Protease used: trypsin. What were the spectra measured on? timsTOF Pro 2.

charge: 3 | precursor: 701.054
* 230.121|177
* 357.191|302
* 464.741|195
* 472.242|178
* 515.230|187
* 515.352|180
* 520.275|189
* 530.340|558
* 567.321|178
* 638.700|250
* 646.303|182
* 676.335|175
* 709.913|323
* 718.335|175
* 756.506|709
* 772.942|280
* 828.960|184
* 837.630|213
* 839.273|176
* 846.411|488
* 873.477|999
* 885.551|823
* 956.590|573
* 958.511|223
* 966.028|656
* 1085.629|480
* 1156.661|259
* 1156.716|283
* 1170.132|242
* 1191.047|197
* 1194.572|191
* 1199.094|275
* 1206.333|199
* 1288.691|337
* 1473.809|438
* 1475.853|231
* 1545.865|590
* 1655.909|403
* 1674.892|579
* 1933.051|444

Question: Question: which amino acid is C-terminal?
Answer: K (lysine).

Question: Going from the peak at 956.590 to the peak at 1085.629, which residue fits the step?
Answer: Gap: 129.039 | Match: glutamate (E) | Residue mass: 129.043

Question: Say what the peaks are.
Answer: y4 at 530.340 | y6 at 756.506 | y7 at 885.551 | y8 at 956.590 | y9 at 1085.629 | y10 at 1156.661 | y14++ at 772.942 | y17++ at 966.028 | b3 at 357.191 | y15-H2O at 1655.909

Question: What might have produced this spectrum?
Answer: AVWAEAGFLAEAELLNLRK (almost certain, 99%)

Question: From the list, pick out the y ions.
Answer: y4, y6, y7, y8, y9, y10, y14 and y17.

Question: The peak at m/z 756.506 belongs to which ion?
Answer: The peak at m/z 756.506 belongs to y6, i.e. the last 6 residues (LLNLRK), charge 1+.

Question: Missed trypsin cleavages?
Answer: Missed cleavage count: 1; located after R18.